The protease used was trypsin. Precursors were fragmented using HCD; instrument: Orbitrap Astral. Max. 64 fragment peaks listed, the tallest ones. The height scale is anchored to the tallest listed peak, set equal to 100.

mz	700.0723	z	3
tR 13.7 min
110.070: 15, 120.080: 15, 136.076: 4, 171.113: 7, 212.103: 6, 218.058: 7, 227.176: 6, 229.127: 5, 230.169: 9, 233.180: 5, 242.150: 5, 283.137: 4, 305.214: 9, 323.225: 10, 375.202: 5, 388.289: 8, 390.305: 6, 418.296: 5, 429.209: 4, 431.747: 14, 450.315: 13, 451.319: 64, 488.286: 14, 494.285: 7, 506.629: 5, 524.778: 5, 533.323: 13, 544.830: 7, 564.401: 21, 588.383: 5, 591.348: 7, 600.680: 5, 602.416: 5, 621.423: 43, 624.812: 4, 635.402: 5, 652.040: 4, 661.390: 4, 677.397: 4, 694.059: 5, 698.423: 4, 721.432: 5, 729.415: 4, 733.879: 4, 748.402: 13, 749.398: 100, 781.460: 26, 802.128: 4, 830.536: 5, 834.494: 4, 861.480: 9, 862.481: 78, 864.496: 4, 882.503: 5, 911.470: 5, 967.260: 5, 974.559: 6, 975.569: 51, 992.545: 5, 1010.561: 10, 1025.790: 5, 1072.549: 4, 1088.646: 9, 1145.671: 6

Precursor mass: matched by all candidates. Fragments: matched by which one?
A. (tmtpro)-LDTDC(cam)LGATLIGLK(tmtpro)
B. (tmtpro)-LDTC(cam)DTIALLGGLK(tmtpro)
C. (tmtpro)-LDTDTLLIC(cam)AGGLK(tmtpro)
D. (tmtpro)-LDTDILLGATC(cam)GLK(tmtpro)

Option: D; peptide: (tmtpro)-LDTDILLGATC(cam)GLK(tmtpro).

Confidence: 0.99
Annotation:
171.113,int(LG)
218.058,int(C(cam)G)
227.176,int(IL)
242.150,int(LGA)
305.214,intact tag
390.305,a(1)
418.296,b(1)
451.319,y(1)
533.323,b(2)
564.401,y(2)
621.423,y(3)
749.398,b(4)
781.460,y(4)
862.481,b(5)
864.496,y(5)-H2O
882.503,y(5)
975.569,b(6)
992.545,y(7)-H2O
1010.561,y(7)
1088.646,b(7)
1145.671,b(8)